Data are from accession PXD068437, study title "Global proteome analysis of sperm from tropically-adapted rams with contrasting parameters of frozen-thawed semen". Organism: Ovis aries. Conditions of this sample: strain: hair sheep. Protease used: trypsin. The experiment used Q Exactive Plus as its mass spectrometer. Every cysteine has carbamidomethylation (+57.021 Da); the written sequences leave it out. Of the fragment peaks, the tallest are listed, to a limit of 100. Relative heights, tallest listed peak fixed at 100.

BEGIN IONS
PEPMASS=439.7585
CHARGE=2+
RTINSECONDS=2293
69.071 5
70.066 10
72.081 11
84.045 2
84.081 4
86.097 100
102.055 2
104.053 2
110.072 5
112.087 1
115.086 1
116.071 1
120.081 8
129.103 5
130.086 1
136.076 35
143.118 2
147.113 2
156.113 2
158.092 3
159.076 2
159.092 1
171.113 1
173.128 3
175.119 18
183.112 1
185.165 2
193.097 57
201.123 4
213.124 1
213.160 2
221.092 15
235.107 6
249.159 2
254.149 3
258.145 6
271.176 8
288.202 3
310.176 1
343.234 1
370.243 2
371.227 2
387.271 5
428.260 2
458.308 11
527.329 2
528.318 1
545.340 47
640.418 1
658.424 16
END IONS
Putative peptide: GYISAVLR
How sure: near certain
Mods: none | Molecular formula: C40H67N11O11 | Monoisotopic mass: 877.5022 Da | Precursor mass error: +0.3 ppm | Share of listed intensity explained: 85% | Protein: Profilin 3 (PFN3, A0AC11EHA2) | Residues: 6-13 | Organism: Ovis aries | Residues whose order the peaks leave open: G1-Y2
Fragment annotation: 175.119: y1; 288.202: y2; 387.271: y3; 458.308: y4; 545.340: y5; 658.424: y6; 221.092: b2; 158.092: y1-NH3; 271.176: y2-NH3; 370.243: y3-NH3; 527.329: y5-H2O; 528.318: y5-NH3; 640.418: y6-H2O; 193.097: a2; 143.118: internal AV-CO; 159.076: internal SA; 171.113: internal AV; 173.128: internal IS-CO; 183.112: internal IS-H2O; 185.165: internal VL-CO; 201.123: internal IS; 213.160: internal VL; 258.145: internal SAV; 371.227: internal ISAV; 72.081: Imm-V; 86.097: Imm-L/I; 112.087: Imm-R-NH3; 136.076: Imm-Y